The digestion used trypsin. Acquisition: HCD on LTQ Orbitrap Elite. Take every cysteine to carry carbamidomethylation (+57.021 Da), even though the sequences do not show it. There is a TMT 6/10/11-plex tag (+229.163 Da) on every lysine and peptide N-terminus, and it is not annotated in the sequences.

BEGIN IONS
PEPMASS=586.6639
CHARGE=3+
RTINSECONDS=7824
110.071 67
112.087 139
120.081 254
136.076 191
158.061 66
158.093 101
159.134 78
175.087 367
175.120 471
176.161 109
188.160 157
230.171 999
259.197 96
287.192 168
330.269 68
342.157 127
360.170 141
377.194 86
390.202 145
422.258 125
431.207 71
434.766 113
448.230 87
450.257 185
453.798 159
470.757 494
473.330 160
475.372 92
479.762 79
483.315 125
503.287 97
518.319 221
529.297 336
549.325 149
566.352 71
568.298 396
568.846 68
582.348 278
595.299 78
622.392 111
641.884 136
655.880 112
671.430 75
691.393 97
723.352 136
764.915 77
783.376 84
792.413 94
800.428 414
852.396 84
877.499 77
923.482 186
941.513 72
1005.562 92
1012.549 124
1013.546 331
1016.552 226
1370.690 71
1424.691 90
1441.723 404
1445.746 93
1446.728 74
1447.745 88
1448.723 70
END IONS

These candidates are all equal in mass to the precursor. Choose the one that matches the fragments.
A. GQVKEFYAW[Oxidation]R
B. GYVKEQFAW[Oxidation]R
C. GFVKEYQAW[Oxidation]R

B, sequence GYVKEQFAW[Oxidation]R.

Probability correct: 90%
Annotation: 175.12 = y1+, 377.19 = y2+, 448.23 = y3+, 595.30 = y4+, 723.35 = y5+, 852.40 = y6+, 287.19 = b1+, 450.26 = b2+, 549.33 = b3+, 453.80 = b4++, 518.32 = b5++, 582.35 = b6++, 655.88 = b7++, 691.39 = b8++, 158.09 = y1-NH3+, 360.17 = y2-NH3+, 431.21 = y3-NH3+, 259.20 = a1+, 422.26 = a2+, 112.09 = immonium R-NH3, 120.08 = immonium F, 136.08 = immonium Y, 230.17 = cleaved tag